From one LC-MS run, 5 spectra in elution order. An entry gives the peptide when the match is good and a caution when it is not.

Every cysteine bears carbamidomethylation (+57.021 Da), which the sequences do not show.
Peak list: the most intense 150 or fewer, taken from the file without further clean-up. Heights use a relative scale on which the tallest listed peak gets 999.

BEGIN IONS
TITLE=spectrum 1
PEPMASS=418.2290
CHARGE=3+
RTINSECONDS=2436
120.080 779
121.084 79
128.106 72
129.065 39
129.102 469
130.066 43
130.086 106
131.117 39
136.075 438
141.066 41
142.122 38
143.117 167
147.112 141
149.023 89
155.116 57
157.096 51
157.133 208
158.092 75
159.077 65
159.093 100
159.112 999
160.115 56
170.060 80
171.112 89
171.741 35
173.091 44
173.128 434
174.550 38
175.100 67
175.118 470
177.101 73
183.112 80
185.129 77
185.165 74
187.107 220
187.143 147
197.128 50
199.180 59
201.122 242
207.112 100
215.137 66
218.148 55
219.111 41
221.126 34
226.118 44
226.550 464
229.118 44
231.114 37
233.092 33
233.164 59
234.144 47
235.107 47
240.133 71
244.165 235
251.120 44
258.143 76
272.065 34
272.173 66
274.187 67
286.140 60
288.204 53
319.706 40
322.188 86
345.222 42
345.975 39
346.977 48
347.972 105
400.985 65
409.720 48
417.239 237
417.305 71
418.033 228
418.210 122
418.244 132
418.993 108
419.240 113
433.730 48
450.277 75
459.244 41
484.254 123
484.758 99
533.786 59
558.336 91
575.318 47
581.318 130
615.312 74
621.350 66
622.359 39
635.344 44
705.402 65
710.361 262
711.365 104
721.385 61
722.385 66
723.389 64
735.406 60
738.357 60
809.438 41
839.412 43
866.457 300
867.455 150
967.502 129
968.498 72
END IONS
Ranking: {"SVVTGVEMFRK": "99%"}
Modified residues: none
Theoretical neutral mass: 1251.6645 Da
Precursor error: +0.5 ppm
Matched intensity: 38%
Ions assigned:
147.112: y1
450.277: y3
581.318: y4
710.361: y5
809.438: y6
866.457: y7
433.730: y7^2
967.502: y8
484.254: y8^2
533.786: y9^2
187.107: b2
129.102: y1-H2O
130.086: y1-NH3
159.112: a2
240.133: int. VTG-H2O
258.143: int. VTG
286.140: int. GVE
120.080: imm(F)
121.084: imm(F) 13C
160.115: a2 13C
484.758: y8^2 13C
711.365: y5 13C
867.455: y7 13C
968.498: y8 13C

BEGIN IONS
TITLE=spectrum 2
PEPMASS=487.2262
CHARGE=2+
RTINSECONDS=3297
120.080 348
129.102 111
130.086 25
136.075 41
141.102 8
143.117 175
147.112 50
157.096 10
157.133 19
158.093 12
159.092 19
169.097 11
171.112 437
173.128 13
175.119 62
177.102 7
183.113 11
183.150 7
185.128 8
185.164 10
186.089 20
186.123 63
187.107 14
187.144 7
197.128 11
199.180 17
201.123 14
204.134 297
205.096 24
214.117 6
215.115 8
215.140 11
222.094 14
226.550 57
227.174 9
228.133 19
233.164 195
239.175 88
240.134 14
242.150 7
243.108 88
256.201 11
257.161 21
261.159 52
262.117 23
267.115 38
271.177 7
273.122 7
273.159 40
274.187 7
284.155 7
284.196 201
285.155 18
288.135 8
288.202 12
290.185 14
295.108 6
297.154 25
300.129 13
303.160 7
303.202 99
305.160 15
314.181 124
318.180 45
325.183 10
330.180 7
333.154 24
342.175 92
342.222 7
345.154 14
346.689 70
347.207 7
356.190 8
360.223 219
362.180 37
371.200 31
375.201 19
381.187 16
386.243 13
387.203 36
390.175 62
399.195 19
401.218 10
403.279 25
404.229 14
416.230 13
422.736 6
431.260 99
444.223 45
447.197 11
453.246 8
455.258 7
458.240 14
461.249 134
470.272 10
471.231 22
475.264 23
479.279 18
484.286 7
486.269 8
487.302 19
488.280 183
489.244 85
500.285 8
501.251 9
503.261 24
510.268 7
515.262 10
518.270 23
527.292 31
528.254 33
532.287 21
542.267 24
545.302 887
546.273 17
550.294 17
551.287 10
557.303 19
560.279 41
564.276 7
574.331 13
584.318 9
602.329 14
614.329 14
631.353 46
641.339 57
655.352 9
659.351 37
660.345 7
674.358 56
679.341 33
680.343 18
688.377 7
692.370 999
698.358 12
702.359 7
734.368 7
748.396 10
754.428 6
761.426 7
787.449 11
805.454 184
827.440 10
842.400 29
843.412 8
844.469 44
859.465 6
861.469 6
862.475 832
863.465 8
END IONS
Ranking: {"GGAGQGGGGGGGGK": "90%"}
Modified residues: none
Theoretical neutral mass: 972.4373 Da
Precursor error: +0.5 ppm
Matched intensity: 11%
Ions assigned:
147.112: y1
204.134: y2
261.159: y3
318.180: y4
375.201: y5
489.244: y7
546.273: y8
186.089: b3
243.108: b4
129.102: y1-H2O
130.086: y1-NH3
186.123: y2-H2O
187.107: y2-NH3
158.093: a3
215.115: a4

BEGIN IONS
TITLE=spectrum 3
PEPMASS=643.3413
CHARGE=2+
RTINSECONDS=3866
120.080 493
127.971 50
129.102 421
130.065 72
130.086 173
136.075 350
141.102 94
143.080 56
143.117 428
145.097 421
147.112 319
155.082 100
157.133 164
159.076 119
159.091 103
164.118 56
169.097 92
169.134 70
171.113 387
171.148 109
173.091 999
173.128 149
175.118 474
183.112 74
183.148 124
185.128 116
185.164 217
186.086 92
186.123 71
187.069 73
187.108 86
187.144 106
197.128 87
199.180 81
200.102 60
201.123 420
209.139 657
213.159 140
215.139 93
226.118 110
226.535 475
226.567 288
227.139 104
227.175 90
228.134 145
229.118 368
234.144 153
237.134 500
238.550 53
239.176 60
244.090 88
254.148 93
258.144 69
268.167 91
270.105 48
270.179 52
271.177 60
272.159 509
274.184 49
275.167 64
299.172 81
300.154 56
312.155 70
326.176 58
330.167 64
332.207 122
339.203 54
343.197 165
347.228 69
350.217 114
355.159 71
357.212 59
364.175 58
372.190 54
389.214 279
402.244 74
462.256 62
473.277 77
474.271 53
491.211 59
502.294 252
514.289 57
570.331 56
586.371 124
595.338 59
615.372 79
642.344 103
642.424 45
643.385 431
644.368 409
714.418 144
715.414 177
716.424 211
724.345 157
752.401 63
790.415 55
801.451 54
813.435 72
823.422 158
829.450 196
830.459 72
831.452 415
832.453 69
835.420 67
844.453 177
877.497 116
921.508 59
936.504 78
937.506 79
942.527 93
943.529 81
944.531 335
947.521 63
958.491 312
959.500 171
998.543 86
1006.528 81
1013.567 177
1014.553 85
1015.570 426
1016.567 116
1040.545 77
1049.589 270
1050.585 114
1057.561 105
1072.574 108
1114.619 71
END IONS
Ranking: {"DLVNEELAQVR": "90%"}
Modified residues: none
Theoretical neutral mass: 1284.6674 Da
Precursor error: +0.5 ppm
Matched intensity: 13%
Ions assigned:
175.118: y1
274.184: y2
402.244: y3
473.277: y4
586.371: y5
715.414: y6
844.453: y7
958.491: y8
1057.561: y9
229.118: b2
1040.545: y9-NH3
201.123: a2
959.500: y8 13C
Further peaks fit a co-eluting peptide: HVLIVFDDLSK (2+, m/z 643.36): y1 147.112, y2 234.144, b2 237.134, y3 347.228, b3 350.217, y4 462.256, y6 724.345, y7 823.422, y8 936.504, y9 1049.589

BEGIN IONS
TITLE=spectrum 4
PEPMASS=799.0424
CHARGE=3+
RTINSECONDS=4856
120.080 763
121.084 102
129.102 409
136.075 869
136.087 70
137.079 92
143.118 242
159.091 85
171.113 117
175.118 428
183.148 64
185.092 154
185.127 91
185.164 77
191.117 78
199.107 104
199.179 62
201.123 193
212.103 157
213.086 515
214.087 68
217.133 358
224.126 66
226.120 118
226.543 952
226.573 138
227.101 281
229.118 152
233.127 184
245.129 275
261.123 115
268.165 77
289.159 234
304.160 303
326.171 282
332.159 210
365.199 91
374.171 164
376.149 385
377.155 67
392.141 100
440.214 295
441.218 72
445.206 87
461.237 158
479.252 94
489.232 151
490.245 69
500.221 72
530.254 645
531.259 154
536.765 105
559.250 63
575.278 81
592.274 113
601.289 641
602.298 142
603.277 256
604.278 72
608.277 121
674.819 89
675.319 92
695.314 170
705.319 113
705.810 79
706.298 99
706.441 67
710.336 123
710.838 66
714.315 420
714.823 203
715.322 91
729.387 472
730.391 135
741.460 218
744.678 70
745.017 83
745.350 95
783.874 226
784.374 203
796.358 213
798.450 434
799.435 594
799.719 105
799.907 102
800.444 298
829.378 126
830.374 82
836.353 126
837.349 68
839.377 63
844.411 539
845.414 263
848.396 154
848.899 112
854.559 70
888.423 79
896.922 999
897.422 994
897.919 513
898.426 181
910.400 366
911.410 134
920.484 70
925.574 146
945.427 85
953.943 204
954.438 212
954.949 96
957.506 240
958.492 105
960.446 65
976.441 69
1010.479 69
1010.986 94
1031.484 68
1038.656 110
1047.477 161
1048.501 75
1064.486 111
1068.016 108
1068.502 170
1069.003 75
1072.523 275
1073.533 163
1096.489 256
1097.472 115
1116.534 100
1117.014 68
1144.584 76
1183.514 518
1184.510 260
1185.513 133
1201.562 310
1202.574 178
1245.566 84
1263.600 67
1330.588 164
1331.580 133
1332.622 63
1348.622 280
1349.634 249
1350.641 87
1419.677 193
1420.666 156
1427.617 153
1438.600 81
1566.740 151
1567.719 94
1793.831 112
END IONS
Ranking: {"YPDLNPEFAFEDIDKAPEER": "99%"}
Modified residues: none
Theoretical neutral mass: 2394.1016 Da
Precursor error: +1.6 ppm
Matched intensity: 59%
Ions assigned:
175.118: y1
304.160: y2
530.254: y4
601.289: y5
729.387: y6
365.199: y6^2
844.411: y7
957.506: y8
479.252: y8^2
1072.523: y9
536.765: y9^2
1201.562: y10
1348.622: y11
674.819: y11^2
1419.677: y12
710.336: y12^2
1566.740: y13
783.874: y13^2
848.396: y14^2
896.922: y15^2
953.943: y16^2
1010.479: y17^2
1116.534: y19^2
261.123: b2
376.149: b3
489.232: b4
603.277: b5
829.378: b7
976.441: b8
1047.477: b9
1438.600: b12
592.274: y10-H2O^2
839.377: y14-H2O^2
945.427: y16-NH3^2
233.127: a2
461.237: a4
575.278: a5
185.092: int. PD-CO
199.107: int. PE-CO
201.123: int. DL-CO
212.103: int. NP
213.086: int. PD
227.101: int. PE
229.118: int. DL
326.171: int. PDL
374.171: int. PEF
440.214: int. PDLN
445.206: int. PEFA
120.080: imm(F)
136.075: imm(Y)
121.084: imm(F) 13C
137.079: imm(Y) 13C
214.087: int. PD 13C
377.155: b3 13C
441.218: int. PDLN 13C
531.259: y4 13C
602.298: y5 13C
604.278: b5 13C
675.319: y11^2 13C
710.838: y12^2 13C
730.391: y6 13C
784.374: y13^2 13C
830.374: b7 13C
845.414: y7 13C
848.899: y14^2 13C
897.422: y15^2 13C
897.919: y15^2 13C2
898.426: y15^2 13C3
954.438: y16^2 13C
1010.986: y17^2 13C
1073.533: y9 13C
1202.574: y10 13C
1349.634: y11 13C
1350.641: y11 13C2

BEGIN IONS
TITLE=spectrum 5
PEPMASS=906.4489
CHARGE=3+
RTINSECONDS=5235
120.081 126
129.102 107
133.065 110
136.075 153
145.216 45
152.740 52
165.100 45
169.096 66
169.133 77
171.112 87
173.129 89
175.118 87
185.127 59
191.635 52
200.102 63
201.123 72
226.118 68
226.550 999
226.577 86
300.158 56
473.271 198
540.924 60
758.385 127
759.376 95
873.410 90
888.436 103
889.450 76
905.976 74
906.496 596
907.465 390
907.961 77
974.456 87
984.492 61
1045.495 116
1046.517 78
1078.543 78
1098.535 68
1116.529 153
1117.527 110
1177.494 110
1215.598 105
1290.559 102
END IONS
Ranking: {"NMITGAAQM(ox)DGAILVVAATDGPMPQTK": "50%", "NM(ox)ITGAAQMDGAILVVAATDGPMPQTK": "40%"}
The site of the modification is ambiguous.
Ions assigned (top candidate):
473.271: y4
758.385: y7
873.410: y8
974.456: y9
1045.495: y10
1116.529: y11
1215.598: y12
1177.494: b12
129.102: y1-H2O
200.102: int. GAA
1117.527: y11 13C

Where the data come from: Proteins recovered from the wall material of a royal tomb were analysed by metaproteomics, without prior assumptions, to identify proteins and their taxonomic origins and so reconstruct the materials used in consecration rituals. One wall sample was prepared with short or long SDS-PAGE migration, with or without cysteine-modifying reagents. The sample: material: tomb wall material. The digestion used trypsin. The fragmentation method was HCD, and the measurements were made on Orbitrap Exploris 480.